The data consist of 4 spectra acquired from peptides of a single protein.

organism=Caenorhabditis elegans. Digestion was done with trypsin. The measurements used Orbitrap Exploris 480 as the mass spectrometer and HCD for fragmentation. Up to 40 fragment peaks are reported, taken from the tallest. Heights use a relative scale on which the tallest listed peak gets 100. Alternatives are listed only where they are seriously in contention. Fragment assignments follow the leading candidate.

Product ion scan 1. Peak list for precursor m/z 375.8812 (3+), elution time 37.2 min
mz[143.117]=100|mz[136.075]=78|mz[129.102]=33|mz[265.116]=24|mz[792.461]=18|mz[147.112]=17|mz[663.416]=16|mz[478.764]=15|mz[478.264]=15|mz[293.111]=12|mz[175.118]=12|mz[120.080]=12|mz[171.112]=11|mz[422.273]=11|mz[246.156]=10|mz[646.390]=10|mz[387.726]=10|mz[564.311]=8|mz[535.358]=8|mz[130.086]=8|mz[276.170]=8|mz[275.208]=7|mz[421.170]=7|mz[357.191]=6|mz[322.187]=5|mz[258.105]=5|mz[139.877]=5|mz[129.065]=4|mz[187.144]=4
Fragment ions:
a(2) 143.117
Y immonium 136.075
y(1)-H2O 129.102
YE-CO internal 265.116
y(6) 792.461
y(1) 147.112
y(5) 663.416
y(7)²⁺ iso1 478.764
y(7)²⁺ 478.264
YE internal 293.111
F immonium 120.080
b(2) 171.112
y(3) 422.273
y(5)-NH3 646.390
y(6)-H2O²⁺ 387.726
y(4) 535.358
y(1)-NH3 130.086
FK internal 276.170
y(2) 275.208
YEQ internal 421.170
EQ internal 258.105
Possible peptides:
1) GIYEQLFKK (almost certain, 99%)

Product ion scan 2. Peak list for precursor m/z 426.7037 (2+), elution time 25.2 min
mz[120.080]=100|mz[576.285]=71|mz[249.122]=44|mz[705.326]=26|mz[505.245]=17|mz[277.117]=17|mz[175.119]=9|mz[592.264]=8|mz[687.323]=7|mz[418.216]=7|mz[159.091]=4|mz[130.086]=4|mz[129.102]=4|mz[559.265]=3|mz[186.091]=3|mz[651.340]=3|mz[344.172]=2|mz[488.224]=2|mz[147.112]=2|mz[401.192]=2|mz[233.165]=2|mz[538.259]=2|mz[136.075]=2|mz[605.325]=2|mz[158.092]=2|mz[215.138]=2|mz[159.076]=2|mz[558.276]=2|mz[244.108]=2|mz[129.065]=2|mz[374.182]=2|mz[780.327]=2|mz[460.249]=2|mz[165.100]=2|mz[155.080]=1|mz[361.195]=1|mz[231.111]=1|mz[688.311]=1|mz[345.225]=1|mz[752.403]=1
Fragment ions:
F immonium 120.080
y(5) 576.285
a(2) 249.122
y(6) 705.326
y(4) 505.245
b(2) 277.117
y(1) 175.119
y(6)-H2O 687.323
y(3) 418.216
W immonium 159.091
y(5)-NH3 559.265
y(2)-NH3 344.172
y(4)-NH3 488.224
y(3)-NH3 401.192
y(1)-NH3 158.092
AS internal 159.076
y(5)-H2O 558.276
GW internal 244.108
y(2) 361.195
Possible peptides:
1) FEASGWR (almost certain, 99%)

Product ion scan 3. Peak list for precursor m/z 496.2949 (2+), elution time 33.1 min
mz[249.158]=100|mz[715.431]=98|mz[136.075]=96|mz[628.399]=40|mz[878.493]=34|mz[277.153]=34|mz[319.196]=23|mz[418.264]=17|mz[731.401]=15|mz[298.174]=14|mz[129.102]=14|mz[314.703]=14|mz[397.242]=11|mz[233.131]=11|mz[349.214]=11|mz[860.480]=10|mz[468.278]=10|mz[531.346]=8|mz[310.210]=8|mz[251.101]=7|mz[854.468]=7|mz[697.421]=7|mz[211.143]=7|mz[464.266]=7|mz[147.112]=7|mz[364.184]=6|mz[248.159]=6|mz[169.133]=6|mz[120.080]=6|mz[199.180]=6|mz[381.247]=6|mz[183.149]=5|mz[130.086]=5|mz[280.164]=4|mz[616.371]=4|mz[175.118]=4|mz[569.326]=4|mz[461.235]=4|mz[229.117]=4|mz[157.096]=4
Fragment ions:
a(2) 249.158
y(7) 715.431
Y immonium 136.075
y(6) 628.399
y(8) 878.493
b(2) 277.153
y(3) 319.196
y(4) 418.264
SPL internal 298.174
y(1)-H2O 129.102
y(6)²⁺ 314.703
SPLV internal 397.242
y(7)-H2O²⁺ 349.214
y(8)-H2O 860.480
y(5) 531.346
PLV internal 310.210
YS internal 251.101
y(7)-H2O 697.421
PL internal 211.143
y(1) 147.112
b(3) 364.184
y(2) 248.159
PLVA internal 381.247
PL-CO internal 183.149
y(1)-NH3 130.086
SPL-H2O internal 280.164
b(4) 461.235
Possible peptides:
1) IYSPLVATK (almost certain, 99%)

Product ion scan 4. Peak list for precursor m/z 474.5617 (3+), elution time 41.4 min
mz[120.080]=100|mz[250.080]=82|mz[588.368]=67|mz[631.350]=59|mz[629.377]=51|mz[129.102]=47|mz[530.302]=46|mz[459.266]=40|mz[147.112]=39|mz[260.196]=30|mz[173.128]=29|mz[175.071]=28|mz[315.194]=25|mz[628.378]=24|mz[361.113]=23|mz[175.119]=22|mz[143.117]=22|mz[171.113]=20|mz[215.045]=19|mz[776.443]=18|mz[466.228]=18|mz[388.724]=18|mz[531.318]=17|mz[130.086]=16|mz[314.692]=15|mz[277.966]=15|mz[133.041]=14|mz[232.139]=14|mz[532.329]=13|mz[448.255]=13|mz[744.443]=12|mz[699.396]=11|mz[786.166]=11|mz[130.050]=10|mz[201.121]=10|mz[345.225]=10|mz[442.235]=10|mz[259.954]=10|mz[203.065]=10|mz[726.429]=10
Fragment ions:
y(6) 631.350
y(5) 530.302
y(4) 459.266
a(2) 175.071
y(1) 175.119
C(cam) immonium 133.041
y(2) 232.139
y(7) 744.443
y(3) 345.225
y(4)-NH3 442.235
b(2) 203.065
y(7)-H2O 726.429
Possible peptides:
1) DSSIDC[Carbamidomethyl]LTANLGR (almost certain, 99%)

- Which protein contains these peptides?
  Mitotic checkpoint serine/threonine-protein kinase bub-1 (bub-1, Q21776).

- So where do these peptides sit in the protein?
  GIYEQLFKK (83-91), IYSPLVATK (300-308), DSSIDCLTANLGR (597-609), FEASGWR (964-970).

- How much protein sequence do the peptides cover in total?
  4%, that is 38 of 987 residues.